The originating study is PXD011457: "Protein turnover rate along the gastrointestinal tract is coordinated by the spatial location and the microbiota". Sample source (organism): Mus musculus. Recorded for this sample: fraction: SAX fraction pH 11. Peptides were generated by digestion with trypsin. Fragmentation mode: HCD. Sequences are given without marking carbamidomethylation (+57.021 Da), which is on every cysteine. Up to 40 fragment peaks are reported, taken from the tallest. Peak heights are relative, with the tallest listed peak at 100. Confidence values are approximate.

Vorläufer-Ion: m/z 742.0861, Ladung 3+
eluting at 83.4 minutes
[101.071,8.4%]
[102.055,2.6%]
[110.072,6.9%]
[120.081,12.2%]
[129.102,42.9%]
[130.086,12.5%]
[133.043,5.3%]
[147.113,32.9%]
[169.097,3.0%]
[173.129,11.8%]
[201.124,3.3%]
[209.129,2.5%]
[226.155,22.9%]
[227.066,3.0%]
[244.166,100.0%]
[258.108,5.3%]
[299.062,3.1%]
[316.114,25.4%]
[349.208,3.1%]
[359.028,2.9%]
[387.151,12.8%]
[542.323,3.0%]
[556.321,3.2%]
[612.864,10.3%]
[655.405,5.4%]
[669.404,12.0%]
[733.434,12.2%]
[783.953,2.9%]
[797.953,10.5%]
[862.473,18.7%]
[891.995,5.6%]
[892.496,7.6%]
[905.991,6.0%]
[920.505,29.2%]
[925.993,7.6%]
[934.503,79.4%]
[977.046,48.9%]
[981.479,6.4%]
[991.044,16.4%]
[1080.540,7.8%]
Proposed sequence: SARIARNTQIIIQEESGIPK
Conf.: 99%
Modified residues: none
Calculated monoisotopic mass: 2223.2335 Da
Bonds covered: 11 of 19
Peak identities: {"244.166": "y2", "934.503": "b17++", "129.102": "y1-H2O", "147.113": "y1", "226.155": "y2-H2O", "862.473": "b15++", "991.044": "b18++", "387.151": "QEE internal", "130.086": "y1-NH3", "733.434": "b13++", "669.404": "b12++", "797.953": "b14++", "612.864": "b11++", "101.071": "imm Q", "925.993": "b17-NH3++", "905.991": "b16++", "655.405": "b6", "258.108": "QE internal", "556.321": "b10++", "102.055": "imm E"}